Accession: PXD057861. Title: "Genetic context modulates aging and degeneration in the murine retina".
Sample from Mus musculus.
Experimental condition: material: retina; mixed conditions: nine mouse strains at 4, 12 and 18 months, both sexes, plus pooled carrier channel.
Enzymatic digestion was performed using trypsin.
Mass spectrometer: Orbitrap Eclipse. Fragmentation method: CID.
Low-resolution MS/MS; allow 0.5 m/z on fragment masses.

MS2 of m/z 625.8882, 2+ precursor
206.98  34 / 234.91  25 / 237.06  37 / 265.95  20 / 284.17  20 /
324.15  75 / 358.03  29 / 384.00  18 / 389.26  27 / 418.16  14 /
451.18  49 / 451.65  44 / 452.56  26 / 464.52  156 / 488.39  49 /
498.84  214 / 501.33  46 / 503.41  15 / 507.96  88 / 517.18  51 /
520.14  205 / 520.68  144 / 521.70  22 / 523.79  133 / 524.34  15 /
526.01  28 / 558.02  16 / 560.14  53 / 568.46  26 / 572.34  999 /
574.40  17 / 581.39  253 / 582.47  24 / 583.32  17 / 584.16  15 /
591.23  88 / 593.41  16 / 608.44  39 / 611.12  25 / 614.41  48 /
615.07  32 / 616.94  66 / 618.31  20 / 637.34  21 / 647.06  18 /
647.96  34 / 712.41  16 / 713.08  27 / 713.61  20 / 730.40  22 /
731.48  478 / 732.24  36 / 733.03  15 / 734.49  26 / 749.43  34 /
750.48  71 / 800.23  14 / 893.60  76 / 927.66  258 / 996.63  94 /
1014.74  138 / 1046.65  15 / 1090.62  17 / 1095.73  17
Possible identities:
  [+304.2071]-LVTLPVSFA | 99%
Mods: a TMTpro tag on the N-terminus | Calculated monoisotopic mass: 1249.7607 Da | Precursor mass error: +0.9 ppm | Backbone bonds with an ion: 4 of 8 | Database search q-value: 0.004 | Peptide ends: one end was not made by the enzyme | Stretches of unproven order: L1-V2, T3-L4, P5-V6, F8-A9
Peak assignments: 237.06 [y2], 324.15 [y3], 517.18 [b2], 520.14 [y5], 616.94 [parent-18^2], 713.61 [b4-18], 731.48 [b4], 734.49 [y7], 927.66 [b6], 996.63 [b7-18], 1014.74 [b7]